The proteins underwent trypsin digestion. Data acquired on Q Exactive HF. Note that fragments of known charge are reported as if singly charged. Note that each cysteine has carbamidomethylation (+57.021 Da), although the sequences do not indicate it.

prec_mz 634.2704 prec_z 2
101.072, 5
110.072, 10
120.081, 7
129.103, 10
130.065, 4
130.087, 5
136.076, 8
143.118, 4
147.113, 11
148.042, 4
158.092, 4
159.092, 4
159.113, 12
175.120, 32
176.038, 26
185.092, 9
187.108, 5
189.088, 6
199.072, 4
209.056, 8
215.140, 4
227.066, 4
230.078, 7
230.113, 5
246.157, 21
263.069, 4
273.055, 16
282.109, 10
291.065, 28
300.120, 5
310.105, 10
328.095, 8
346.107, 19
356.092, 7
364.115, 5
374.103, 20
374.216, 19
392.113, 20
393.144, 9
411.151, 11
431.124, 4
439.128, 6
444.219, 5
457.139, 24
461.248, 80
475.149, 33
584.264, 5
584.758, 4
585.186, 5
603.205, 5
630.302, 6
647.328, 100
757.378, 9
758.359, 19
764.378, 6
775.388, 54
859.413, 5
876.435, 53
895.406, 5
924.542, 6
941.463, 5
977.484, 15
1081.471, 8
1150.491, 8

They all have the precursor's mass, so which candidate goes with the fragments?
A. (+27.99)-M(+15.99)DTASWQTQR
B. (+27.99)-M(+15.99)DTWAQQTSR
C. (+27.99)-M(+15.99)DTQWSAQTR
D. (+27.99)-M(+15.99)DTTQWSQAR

D, i.e. (+27.99)-M(+15.99)DTTQWSQAR. Series b and y, matched ions: 6 for A, 6 for B, 6 for C and 11 for D.

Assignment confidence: 0.90
Marked peaks: [(175.120, "y1 +R"), (246.157, "y2 +A"), (374.216, "y3 +Q"), (461.248, "y4 +S"), (647.328, "y5 +W"), (775.388, "y6 +Q"), (876.435, "y7 +T"), (977.484, "y8 +T"), (176.038, "b1 +(+27.99)-M(+15.99)"), (291.065, "b2 +D"), (392.113, "b3 +T"), (158.092, "y1-NH3"), (444.219, "y4-NH3"), (630.302, "y5-NH3"), (757.378, "y6-H2O"), (758.359, "y6-NH3"), (859.413, "y7-NH3"), (227.066, "b2-CH4SO"), (273.055, "b2-H2O"), (374.103, "b3-H2O"), (475.149, "b4-H2O"), (603.205, "b5-H2O"), (148.042, "a1"), (263.069, "a2"), (364.115, "a3"), (230.113, "TQ internal"), (101.072, "Q immonium"), (159.092, "W immonium")]